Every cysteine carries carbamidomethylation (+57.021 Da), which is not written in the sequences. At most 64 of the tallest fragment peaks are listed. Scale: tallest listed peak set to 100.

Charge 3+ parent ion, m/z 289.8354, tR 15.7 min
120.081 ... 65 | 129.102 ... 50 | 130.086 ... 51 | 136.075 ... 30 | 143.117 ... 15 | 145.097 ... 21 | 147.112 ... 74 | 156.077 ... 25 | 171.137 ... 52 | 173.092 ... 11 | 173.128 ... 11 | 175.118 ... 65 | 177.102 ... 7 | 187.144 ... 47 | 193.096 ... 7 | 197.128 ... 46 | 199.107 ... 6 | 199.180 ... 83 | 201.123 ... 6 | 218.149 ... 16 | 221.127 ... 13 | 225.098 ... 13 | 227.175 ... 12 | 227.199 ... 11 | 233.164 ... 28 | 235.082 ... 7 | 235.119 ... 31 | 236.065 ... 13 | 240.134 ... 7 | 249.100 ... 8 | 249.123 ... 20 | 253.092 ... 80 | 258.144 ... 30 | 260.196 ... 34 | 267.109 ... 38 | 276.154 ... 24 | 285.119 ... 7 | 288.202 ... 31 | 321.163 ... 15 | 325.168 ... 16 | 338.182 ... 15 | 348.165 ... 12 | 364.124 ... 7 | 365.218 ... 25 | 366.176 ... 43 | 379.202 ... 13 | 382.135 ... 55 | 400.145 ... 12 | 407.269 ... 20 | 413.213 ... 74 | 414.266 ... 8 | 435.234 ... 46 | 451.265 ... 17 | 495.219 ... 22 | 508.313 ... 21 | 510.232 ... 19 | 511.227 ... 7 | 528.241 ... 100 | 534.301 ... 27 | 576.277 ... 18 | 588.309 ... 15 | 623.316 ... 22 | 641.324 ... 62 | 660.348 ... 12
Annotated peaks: {"528.24": "y4+", "199.18": "a2+", "413.21": "y3+", "147.11": "y1+", "641.32": "y5+", "382.14": "DHE internal", "130.09": "y1-NH3+", "129.10": "y1-H2O+", "366.18": "LDH internal", "258.14": "y2-H2O+", "276.15": "y2+", "623.32": "y5-H2O+", "495.22": "LDHE internal", "510.23": "y4-H2O+", "321.16": "y5++", "227.18": "b2+", "364.12": "DHE-H2O internal"}
Peptide matches:
1) ILLDHEK, probability 0.99
Calculated mass: 866.4862 Da | Matched intensity: 41% | Backbone bonds with an ion: 5 of 6 | Protein match: Arginine--tRNA ligase, cytoplasmic (RARS1, P54136) | Taxon: Homo sapiens | Precursor neutral mass: 866.484 Da

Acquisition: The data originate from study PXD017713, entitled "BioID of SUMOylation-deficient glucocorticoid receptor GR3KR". Sample species: Homo sapiens. The protein sample was treated with trypsin for digestion. Note that the data were acquired on LTQ Orbitrap Elite with HCD fragmentation.